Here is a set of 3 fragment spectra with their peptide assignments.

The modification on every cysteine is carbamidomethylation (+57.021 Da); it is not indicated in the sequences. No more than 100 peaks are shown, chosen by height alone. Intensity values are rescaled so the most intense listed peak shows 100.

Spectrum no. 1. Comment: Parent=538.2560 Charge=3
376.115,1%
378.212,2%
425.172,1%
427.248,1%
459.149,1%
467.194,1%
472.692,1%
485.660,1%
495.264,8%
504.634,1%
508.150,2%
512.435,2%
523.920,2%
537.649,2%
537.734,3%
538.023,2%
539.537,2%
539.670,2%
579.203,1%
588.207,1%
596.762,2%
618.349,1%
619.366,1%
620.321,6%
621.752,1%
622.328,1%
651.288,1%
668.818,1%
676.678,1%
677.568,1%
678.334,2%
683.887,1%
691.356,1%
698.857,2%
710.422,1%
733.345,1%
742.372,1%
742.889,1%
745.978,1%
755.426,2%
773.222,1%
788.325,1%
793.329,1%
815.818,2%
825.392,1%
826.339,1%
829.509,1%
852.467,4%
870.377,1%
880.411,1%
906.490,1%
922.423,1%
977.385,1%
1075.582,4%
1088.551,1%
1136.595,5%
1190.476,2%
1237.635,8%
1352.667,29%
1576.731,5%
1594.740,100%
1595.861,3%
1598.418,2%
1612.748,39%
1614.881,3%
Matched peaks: b3 376.12, y5++ 378.21, b4-H2O 459.15, y7++ 495.26, b9-NH3++ 596.76, y4 618.35, y11-H2O++ 733.35, y11++ 742.37, y5 755.43, y6 852.47, b8-H2O 977.39, y8 1136.60, y9 1237.64, y10 1352.67, prec 1612.75
Best hit: EMDTFHPHK[hydroxyisobutyryl]QTR 0.85
Precursor error: -0.1 ppm
Taxon: Mus musculus
Order taken from the database: K9-R12

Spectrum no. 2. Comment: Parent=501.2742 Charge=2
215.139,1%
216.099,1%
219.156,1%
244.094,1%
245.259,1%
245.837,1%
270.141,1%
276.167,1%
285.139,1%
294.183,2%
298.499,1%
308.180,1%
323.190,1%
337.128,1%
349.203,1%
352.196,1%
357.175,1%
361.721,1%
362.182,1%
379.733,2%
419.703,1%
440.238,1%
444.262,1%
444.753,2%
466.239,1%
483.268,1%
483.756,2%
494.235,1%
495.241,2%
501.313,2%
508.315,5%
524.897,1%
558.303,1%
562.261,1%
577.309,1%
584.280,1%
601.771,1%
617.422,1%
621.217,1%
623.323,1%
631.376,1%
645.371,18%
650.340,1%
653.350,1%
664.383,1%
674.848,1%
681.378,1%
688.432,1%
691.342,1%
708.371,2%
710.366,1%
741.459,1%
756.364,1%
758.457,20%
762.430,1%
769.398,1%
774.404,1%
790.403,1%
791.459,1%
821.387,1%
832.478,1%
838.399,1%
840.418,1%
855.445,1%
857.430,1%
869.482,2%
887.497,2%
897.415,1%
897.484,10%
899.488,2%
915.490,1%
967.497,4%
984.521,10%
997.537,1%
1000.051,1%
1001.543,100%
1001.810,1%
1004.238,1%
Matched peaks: a2 216.10, b2 244.09, y2 294.18, y4++ 323.19, b3 357.18, y5++ 379.73, b6-NH3++ 419.70, y6++ 444.26, a4 466.24, b4 494.24, y3 508.32, y4 645.37, b5-NH3 691.34, b5 708.37, y5 758.46, b6-NH3 838.40, b6 855.45, y6-H2O 869.48, y6 887.50, prec 1001.54
Best hit: NELHK[hydroxyisobutyryl]FK 0.90
Precursor error: -0.3 ppm
Taxon: Mus musculus
Order taken from the database: none

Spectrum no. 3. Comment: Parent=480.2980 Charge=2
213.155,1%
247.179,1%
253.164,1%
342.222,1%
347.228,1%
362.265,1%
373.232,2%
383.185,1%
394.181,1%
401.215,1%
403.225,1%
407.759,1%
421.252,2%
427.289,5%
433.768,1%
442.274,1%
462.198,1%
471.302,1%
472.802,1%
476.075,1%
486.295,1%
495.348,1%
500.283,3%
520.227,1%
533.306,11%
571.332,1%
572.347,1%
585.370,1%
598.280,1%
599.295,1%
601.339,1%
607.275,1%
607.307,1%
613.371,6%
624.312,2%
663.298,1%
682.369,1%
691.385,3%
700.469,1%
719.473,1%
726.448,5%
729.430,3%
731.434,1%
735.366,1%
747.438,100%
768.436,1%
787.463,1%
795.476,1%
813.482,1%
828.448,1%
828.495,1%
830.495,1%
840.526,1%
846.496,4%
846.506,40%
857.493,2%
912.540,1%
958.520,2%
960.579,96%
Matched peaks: y3 347.23, internal K[hydroxyisobutyryl]W 401.22, b3 427.29, internal VK[hydroxyisobutyryl]W 500.28, y4 533.31, a4 585.37, b4 613.37, b5 726.45, y5-H2O 729.43, y5 747.44, b6-H2O 795.48, b6 813.48, y6-H2O 828.50, y6 846.51
Best hit: IVK[hydroxyisobutyryl]WISK 0.90
Precursor error: -3.9 ppm
Order taken from the database: none

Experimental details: Origin (species): Mus musculus. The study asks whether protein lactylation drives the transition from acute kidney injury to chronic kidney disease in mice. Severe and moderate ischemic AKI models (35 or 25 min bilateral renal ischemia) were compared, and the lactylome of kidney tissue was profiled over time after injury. Proteins were cut into peptides with trypsin. The spectra were recorded on timsTOF Pro. Fragment peaks have been charge-reduced to 1+ wherever their charge could be determined.